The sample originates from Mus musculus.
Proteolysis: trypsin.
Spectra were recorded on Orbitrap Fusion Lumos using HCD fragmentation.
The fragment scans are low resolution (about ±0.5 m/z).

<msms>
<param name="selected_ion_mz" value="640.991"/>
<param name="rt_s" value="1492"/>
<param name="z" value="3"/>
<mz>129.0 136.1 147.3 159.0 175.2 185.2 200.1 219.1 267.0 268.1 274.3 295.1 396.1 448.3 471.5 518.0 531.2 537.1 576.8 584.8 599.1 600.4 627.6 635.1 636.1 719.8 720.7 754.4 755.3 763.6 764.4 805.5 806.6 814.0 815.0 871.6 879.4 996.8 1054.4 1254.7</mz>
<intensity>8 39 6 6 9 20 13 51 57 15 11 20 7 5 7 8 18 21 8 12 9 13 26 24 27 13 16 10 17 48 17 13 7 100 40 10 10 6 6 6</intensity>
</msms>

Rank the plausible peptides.
YMTSGQGSLTLNHKEVR, very strong, 99%

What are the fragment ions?
175.2: y1; 274.3: y2; 531.2: y4; 448.3: y7(2+); 599.1: y10(2+); 719.8: y13(2+); 763.6: y14(2+); 814.0: y15(2+); 879.4: y16(2+); 295.1: b2; 396.1: b3; 754.4: y14-H2O(2+); 537.1: y15-H2O(3+); 267.0: a2; 627.6: y11(2+) or b12(2+); 635.1: prec-H2O(3+); 136.1: imm Y

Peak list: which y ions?
y1, y2, y4, y7, y10, y13, y14, y15 and y16.

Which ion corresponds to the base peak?
The peak at m/z 814.0 belongs to y15(2+), i.e. the last 15 residues (TSGQGSLTLNHKEVR), charge 2+.

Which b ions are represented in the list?
b2 and b3.